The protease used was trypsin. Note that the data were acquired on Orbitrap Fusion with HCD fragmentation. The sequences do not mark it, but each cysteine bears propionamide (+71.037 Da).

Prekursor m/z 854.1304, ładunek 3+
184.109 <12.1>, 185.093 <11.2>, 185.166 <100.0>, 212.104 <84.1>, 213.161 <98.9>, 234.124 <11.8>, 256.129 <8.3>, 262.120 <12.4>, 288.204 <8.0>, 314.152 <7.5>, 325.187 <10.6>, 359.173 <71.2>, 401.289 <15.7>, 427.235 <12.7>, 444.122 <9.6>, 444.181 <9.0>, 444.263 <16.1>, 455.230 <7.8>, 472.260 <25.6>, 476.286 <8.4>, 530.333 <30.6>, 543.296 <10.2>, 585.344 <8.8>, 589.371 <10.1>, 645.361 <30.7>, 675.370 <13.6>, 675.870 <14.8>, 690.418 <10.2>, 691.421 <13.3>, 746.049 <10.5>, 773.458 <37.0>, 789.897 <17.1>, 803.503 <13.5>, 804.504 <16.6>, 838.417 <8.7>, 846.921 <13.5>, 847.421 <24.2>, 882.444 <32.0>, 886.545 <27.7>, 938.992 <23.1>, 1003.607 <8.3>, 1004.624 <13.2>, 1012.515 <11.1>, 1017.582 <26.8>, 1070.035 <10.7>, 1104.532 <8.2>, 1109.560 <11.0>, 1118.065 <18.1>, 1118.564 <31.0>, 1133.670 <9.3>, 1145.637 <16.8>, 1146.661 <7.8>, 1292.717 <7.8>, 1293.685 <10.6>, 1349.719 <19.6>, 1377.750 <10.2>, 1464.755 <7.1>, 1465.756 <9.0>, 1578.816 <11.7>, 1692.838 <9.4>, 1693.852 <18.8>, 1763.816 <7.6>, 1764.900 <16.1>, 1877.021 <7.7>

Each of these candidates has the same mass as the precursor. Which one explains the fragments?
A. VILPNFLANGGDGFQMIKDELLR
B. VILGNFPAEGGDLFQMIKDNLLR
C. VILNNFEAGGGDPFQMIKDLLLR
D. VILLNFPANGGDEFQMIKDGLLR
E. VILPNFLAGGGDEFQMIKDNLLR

A fits best.

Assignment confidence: very high, 99%
Peak labels:
184.109  int PN-CO
185.166  a2+
212.104  int PN
213.161  b2+
234.124  int NF-CO
262.120  int NF
288.204  y2+
325.187  int LPN
359.173  int PNF
401.289  y3+
472.260  int LPNF
530.333  y4+
543.296  int PNFLA
645.361  y5+
675.370  y11++
675.870  y11++ isotope
773.458  y6+
789.897  y14++
838.417  y15-NH3++
846.921  y15++
847.421  y15++ isotope
882.444  y16++
886.545  y7+
938.992  y17++
1012.515  y18++
1017.582  y8+
1109.560  y20-NH3++
1118.065  y20++
1118.564  y20++ isotope
1145.637  y9+
1292.717  y10+
1349.719  y11+
1464.755  y12+
1465.756  y12+ isotope
1578.816  y14+
1692.838  y15+
1693.852  y15+ isotope